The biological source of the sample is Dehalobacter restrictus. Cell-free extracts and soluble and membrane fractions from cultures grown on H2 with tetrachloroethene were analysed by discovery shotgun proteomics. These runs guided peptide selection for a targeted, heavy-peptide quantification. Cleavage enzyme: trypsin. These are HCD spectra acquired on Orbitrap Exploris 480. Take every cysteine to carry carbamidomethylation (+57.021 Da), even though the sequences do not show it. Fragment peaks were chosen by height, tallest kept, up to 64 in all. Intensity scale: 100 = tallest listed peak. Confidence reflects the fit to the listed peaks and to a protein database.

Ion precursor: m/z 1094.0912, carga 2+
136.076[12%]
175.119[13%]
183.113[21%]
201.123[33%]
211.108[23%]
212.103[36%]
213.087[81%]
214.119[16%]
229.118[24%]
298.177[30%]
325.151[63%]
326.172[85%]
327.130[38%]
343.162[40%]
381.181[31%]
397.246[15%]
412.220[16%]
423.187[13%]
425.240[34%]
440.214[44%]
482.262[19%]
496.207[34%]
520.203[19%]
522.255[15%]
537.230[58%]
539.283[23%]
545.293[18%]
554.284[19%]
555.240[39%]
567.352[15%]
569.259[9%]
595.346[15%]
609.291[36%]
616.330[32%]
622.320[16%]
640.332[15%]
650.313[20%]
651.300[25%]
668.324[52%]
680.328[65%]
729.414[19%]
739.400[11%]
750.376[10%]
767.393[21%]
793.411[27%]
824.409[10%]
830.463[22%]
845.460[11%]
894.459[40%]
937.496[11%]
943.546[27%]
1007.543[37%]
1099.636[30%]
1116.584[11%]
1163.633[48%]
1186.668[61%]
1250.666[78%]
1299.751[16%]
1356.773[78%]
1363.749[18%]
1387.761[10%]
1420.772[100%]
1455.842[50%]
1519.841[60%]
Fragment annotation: 381.181 [y3] | 496.207 [y4] | 609.291 [y5] | 680.328 [y6] | 793.411 [y7] | 894.459 [y8] | 1007.543 [y9] | 1163.633 [y11] | 1250.666 [y12] | 1363.749 [y13] | 1420.772 [y14] | 1519.841 [y15] | 229.118 [b2] | 343.162 [b3] | 440.214 [b4] | 555.240 [b5] | 668.324 [b6] | 767.393 [b7] | 824.409 [b8] | 937.496 [b9] | 616.330 [y6-CH4SO] | 729.414 [y7-CH4SO] | 830.463 [y8-CH4SO] | 943.546 [y9-CH4SO] | 545.293 [y10-NH3²⁺] | 1099.636 [y11-CH4SO] | 1186.668 [y12-CH4SO] | 1299.751 [y13-CH4SO] | 1356.773 [y14-CH4SO] | 1455.842 [y15-CH4SO] | 211.108 [b2-H2O] | 325.151 [b3-H2O] | 423.187 [b4-NH3] | 537.230 [b5-H2O] | 650.313 [b6-H2O] | 651.300 [b6-NH3] | 201.123 [a2] | 412.220 [a4] | 640.332 [a6] | 739.400 [a7] | 212.103 [int. NP] | 213.087 [int. PD] | 214.119 [int. VN] | 326.172 [int. PDI] | 327.130 [int. NPD] | 425.240 [int. PDIV] | 482.262 [int. PDIVG] | 595.346 [int. PDIVGL]
First choice: EVNPDIVGLSGVLTLALDSM(ox)K (highly likely, 90%)
PTMs: oxidation on M20; Share of listed intensity explained: 88%; Bond coverage: 16 of 20; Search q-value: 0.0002; Protein match: Cobalamin-binding protein (GQ588_10310, A0A857DKN0); Position in protein: 139-159; Measured neutral mass: 2186.168 Da